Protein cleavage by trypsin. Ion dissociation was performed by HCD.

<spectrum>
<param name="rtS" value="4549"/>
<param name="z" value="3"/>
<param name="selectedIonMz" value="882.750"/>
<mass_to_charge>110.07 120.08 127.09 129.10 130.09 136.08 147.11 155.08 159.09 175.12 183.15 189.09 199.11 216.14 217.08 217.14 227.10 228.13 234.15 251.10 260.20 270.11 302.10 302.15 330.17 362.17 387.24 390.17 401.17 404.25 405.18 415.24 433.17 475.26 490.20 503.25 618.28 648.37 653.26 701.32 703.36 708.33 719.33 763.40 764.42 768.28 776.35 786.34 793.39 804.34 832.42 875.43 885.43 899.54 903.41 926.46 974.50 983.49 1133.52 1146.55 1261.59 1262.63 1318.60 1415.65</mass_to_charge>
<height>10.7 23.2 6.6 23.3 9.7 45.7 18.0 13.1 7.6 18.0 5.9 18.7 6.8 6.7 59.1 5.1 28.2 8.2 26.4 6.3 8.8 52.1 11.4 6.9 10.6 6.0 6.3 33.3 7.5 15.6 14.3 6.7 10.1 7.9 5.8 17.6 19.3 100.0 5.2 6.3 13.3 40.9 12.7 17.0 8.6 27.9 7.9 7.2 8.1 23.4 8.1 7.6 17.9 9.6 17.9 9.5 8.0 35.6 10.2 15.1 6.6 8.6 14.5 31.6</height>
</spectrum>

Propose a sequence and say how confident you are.
  SEIPEYLNGEVPGDYGYDPFGLSK (99%)

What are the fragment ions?
y1: 147.11
y2: 234.15
y4: 404.25
y6: 648.37
y7: 763.40
y8: 926.46
y9: 983.49
y10: 1146.55
y11: 1261.59
y12: 1318.60
y13: 1415.65
y13²⁺: 708.33
b2: 217.08
b3: 330.17
b6: 719.33
b7: 832.42
y1-H2O: 129.10
y1-NH3: 130.09
y2-H2O: 216.14
b6-H2O: 701.32
a2: 189.09
int. PG-CO: 127.09
int. PG: 155.08
int. PE-CO: 199.11
int. PE: 227.10
int. LN: 228.13
int. PGD: 270.11
int. PFG: 302.15
int. PEY: 390.17
int. PGDY: 433.17
int. PGDYG: 490.20
int. IPEY: 503.25
int. PGDYGY: 653.26
imm(F): 120.08
imm(Y): 136.08

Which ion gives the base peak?
The signal at m/z 648.37 is annotated y6: the last 6 residues (PFGLSK), charge 1+.

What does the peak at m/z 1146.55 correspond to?
The m/z 1146.55 peak is y10, meaning the last 10 residues (YGYDPFGLSK), charge 1+.

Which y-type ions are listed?
y1, y2, y4, y6, y7, y8, y9, y10, y11, y12 and y13.